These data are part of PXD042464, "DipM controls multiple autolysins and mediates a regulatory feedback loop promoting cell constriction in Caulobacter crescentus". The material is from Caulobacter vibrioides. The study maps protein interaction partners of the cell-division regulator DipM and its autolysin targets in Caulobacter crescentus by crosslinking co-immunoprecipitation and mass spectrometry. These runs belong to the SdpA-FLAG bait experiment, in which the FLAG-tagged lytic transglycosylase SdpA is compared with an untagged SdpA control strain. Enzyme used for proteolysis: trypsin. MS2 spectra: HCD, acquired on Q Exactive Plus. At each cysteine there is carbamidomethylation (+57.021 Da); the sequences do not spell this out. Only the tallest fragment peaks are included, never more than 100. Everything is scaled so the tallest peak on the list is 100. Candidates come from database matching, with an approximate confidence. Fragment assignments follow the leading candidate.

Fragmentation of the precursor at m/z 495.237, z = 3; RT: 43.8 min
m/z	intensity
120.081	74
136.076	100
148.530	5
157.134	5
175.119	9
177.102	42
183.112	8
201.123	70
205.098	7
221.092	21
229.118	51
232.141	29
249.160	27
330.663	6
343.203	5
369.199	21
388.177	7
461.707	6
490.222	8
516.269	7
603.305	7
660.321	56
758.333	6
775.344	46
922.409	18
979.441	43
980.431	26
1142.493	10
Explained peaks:
| m/z | ion |
|---|---|
| 120.081 | imm(F) |
| 136.076 | imm(Y) |
| 175.119 | y1 |
| 177.102 | GF-CO internal |
| 201.123 | a2 |
| 205.098 | GF internal |
| 221.092 | YG internal |
| 229.118 | b2 |
| 232.141 | y2 |
| 330.663 | y6^2 |
| 369.199 | y3 |
| 388.177 | y7^2 |
| 461.707 | y8^2 |
| 490.222 | y9^2 |
| 516.269 | y4 |
| 603.305 | y5 |
| 660.321 | y6 |
| 758.333 | y7-NH3 |
| 775.344 | y7 |
| 922.409 | y8 |
| 979.441 | y9 |
| 1142.493 | y10 |
First choice: IDIYGFDGSFHGR
Certainty: 99%
Mods: none
Elemental formula: C68H94N18O20
Matched intensity: 89%
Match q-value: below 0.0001